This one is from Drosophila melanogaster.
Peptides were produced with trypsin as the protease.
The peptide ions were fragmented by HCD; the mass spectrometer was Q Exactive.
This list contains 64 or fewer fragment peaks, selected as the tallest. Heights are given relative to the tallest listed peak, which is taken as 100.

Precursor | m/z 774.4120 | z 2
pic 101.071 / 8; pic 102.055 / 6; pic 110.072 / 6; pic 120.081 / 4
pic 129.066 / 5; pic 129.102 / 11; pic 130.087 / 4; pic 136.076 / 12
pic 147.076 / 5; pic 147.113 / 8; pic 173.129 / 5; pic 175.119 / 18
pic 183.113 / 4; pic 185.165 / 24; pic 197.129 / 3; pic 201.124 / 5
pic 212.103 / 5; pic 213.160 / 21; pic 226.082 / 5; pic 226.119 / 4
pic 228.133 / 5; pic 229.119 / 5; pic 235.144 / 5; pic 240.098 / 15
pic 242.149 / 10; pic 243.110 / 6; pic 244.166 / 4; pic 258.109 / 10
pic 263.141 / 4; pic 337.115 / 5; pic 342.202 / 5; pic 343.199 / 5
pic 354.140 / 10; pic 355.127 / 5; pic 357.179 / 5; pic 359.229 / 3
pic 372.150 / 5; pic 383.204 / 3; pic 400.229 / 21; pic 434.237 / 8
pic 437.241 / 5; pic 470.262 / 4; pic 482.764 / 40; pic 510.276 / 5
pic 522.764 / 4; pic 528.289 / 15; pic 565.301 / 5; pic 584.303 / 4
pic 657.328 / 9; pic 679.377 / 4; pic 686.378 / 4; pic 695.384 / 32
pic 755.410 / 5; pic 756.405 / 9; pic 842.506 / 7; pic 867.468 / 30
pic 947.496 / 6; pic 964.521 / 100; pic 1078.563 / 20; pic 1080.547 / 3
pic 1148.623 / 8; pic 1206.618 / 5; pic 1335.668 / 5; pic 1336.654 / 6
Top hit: LVEQNPPLEQPQR
Posterior probability: 99%
Elemental formula: C67H110N20O22
Theoretical neutral mass: 1546.8104 Da
Error: -0.6 ppm
Bond coverage: 9 of 12
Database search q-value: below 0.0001
Neutral mass: 1546.809 Da
Peak assignments:
pic 101.071 / 8 imm. Q; pic 102.055 / 6 imm. E; pic 110.072 / 6 n/a; pic 120.081 / 4 n/a
pic 129.066 / 5 n/a; pic 129.102 / 11 n/a; pic 130.087 / 4 n/a; pic 136.076 / 12 n/a
pic 147.076 / 5 n/a; pic 147.113 / 8 n/a; pic 173.129 / 5 n/a; pic 175.119 / 18 y1+
pic 183.113 / 4 n/a; pic 185.165 / 24 a2+; pic 197.129 / 3 n/a; pic 201.124 / 5 int VE-CO
pic 212.103 / 5 int NP; pic 213.160 / 21 b2+; pic 226.082 / 5 n/a; pic 226.119 / 4 int QP
pic 228.133 / 5 n/a; pic 229.119 / 5 int VE; pic 235.144 / 5 n/a; pic 240.098 / 15 int EQ-H2O
pic 242.149 / 10 n/a; pic 243.110 / 6 int QN; pic 244.166 / 4 n/a; pic 258.109 / 10 int EQ
pic 263.141 / 4 n/a; pic 337.115 / 5 n/a; pic 342.202 / 5 b3+; pic 343.199 / 5 n/a
pic 354.140 / 10 int EQN-H2O; pic 355.127 / 5 n/a; pic 357.179 / 5 int VEQ; pic 359.229 / 3 n/a
pic 372.150 / 5 int EQN; pic 383.204 / 3 y3-NH3+; pic 400.229 / 21 y3+; pic 434.237 / 8 y7++
pic 437.241 / 5 int PPLE; pic 470.262 / 4 b4+; pic 482.764 / 40 y8++; pic 510.276 / 5 y4-H2O+
pic 522.764 / 4 n/a; pic 528.289 / 15 y4+; pic 565.301 / 5 int PPLEQ; pic 584.303 / 4 b5+
pic 657.328 / 9 y5+; pic 679.377 / 4 n/a; pic 686.378 / 4 n/a; pic 695.384 / 32 n/a
pic 755.410 / 5 n/a; pic 756.405 / 9 n/a; pic 842.506 / 7 n/a; pic 867.468 / 30 y7+
pic 947.496 / 6 y8-NH3+; pic 964.521 / 100 y8+; pic 1078.563 / 20 y9+; pic 1080.547 / 3 n/a
pic 1148.623 / 8 n/a; pic 1206.618 / 5 y10+; pic 1335.668 / 5 y11+; pic 1336.654 / 6 n/a